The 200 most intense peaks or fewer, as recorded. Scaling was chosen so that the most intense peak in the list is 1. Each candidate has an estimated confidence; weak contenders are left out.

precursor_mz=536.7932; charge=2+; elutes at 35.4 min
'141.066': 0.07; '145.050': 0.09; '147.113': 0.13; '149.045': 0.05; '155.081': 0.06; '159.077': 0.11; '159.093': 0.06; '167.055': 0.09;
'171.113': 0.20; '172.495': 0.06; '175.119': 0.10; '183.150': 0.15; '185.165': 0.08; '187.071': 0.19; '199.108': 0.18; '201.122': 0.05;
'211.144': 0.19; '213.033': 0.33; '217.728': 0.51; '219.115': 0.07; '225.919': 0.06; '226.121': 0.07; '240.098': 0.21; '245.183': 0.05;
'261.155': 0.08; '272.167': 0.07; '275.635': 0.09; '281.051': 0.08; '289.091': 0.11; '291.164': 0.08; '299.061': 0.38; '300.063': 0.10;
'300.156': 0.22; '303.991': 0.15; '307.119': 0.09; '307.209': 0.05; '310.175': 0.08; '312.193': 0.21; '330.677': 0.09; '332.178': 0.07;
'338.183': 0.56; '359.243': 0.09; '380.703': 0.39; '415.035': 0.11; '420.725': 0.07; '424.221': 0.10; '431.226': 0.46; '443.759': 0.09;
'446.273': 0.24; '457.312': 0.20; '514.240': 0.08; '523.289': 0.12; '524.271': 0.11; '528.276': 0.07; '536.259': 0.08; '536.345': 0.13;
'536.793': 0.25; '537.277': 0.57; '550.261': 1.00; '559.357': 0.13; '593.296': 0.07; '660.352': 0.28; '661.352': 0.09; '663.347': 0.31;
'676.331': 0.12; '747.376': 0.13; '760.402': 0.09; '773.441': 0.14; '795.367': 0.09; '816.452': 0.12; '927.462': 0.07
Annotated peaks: 147.113 (y1), 159.077 (a2), 187.071 (b2), 261.155 (y2), 300.156 (b3), 330.677 (y5²⁺), 424.221 (y3), 443.759 (y7²⁺), 523.289 (y4), 528.276 (prec-NH3²⁺), 536.793 (prec²⁺), 660.352 (y5), 661.352 (y5+i), 773.441 (y6)
Proposed sequence: GELIHVYNK
Estimated probability: 0.99
Alternatives: n/a
Calculated monoisotopic mass: 1071.5713 Da | Explained intensity: 17% | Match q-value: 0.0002 | Observed mass: 1071.572 Da | Residues whose order the peaks leave open: G1-E2

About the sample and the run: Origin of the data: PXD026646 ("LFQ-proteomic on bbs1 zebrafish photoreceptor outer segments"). The origin of the sample is Danio rerio. Study of the role of Bbs1/BBSome in zebrafish photoreceptor outer segment protein composition. Outer segments were mechanically isolated and sucrose-gradient enriched from adult (5 month) zygotic bbs1 mutants and wild-type sibling controls (4 pooled samples each) and analysed by label-free quantitative proteomics. Outer segments isolated from dissected retinae, sucrose gradient enrichment, iST kit digestion (trypsin), iRT spike-in; nanoLC C18 (M-Class) on Q Exactive HF-X, DDA top20 HCD, label-free quantification. The sample: material: photoreceptor outer segments (retina); genotype: bbs1 knockout; time: adult, 5 months; extract: sucrose gradient enriched outer segments. Digestion of the proteins employed trypsin. Dissociation method: HCD.